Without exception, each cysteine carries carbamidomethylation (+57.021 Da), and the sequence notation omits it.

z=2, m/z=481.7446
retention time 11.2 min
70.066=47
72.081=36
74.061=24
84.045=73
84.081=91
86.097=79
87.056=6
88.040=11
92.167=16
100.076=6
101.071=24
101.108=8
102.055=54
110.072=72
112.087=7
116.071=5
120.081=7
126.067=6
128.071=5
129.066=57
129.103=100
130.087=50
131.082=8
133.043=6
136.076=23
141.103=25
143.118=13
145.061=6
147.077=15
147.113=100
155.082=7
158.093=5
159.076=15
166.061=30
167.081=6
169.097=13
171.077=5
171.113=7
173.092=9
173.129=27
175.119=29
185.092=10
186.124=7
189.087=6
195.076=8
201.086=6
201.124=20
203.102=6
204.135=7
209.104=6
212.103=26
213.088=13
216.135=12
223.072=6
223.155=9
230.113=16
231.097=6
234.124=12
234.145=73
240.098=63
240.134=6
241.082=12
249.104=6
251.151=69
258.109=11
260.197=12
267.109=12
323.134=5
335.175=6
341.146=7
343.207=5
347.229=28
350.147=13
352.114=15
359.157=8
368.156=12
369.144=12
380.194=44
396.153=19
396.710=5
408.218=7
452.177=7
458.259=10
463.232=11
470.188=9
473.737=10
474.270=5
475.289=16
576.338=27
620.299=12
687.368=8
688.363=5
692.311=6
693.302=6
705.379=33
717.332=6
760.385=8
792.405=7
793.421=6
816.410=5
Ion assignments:
y1: 147.113
y2: 234.145
y3: 347.229
y4: 475.289
y5: 576.338
y6: 705.379
b2: 258.109
y1-H2O: 129.103
y1-NH3: 130.087
y2-H2O: 216.135
y4-NH3: 458.259
y6-H2O: 687.368
y7-NH3: 816.410
y7-H2O++: 408.218
b2-H2O: 240.098
b2-NH3: 241.082
b3-H2O: 369.144
b4-H2O: 470.188
a1: 102.055
a2: 230.113
a3: 359.157
imm T: 74.061
imm E-H2O: 84.045
imm K-NH3: 84.081
imm L/I: 86.097
imm Q: 101.071
imm K: 101.108
Peptide matches:
#1 EQETQISK (prob. 99%)
Molecular formula: C39H67N11O17 | Calculated monoisotopic mass: 961.4716 Da | Bonds covered: 6 of 7 | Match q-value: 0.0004 | Residues the ladder does not order: E1-Q2

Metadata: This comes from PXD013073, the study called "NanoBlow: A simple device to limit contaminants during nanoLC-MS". Origin (species): Mus musculus. Experimental condition: material: brain tryptic digest; dose: 100 ng peptide injected. Digestion of the proteins employed trypsin. The measurements used Q Exactive as the mass spectrometer and HCD for fragmentation.